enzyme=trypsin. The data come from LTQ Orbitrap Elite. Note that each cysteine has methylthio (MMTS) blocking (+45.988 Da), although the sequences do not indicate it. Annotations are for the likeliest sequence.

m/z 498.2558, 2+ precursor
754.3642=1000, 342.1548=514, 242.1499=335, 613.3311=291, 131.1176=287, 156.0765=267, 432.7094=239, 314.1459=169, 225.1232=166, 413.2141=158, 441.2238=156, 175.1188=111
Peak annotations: y1 +H 156.0765, y2 +W 342.1548, y3 +V 441.2238, y6 +GQQ 754.3642, b2 +LQ 242.1499, b2-17 225.1232, internal-QGQ 314.1459, internal-GQQV 413.2141
Best hit: LQGQQVWH, 0.99
Mods: none | Chemical formula: C45H66N14O12 | Calculated mass: 994.4985 Da | Intensity explained: 75% | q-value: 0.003 | Peptide ends: one end was not made by the enzyme | Residues the ladder does not order: L1-Q2, G3-Q5